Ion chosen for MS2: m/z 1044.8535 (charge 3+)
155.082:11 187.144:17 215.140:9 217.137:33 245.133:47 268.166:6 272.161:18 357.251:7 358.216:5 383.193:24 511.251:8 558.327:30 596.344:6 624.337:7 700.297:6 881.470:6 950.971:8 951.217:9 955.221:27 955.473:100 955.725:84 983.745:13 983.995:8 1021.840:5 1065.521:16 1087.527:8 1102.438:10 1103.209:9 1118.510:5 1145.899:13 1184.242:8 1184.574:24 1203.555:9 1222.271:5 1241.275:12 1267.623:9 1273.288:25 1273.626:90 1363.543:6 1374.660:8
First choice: TLGITQLAVAINKMDTVNFSEADYNEM[Oxidation]K (0.90)
Modified residues: oxidation on M27 | Theoretical neutral mass: 3131.5155 Da | Backbone bonds with an ion: 8 of 27 | Protein: Elongation factor 1-alpha (tuf, Q6LXI1) | Location: 138-165 | Species: Methanococcus maripaludis
Assigned peaks:
187.144 a2
215.140 b2
272.161 b3
596.344 b6-H2O
700.297 y5
1102.438 y9
1118.510 y19 2+
1203.555 y21 2+
1363.543 y11
1374.660 y24 2+

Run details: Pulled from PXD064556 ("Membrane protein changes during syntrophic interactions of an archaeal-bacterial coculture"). The study covers Nitratidesulfovibrio vulgaris str. Hildenborough and Methanococcus maripaludis S2. The sample: treatment: monoculture; material: whole cells; medium: CCMA medium, anaerobic, 37 °C; time: stationary phase. Proteolysis: trypsin. Spectra were acquired by HCD fragmentation; the instrument was Orbitrap Exploris 480.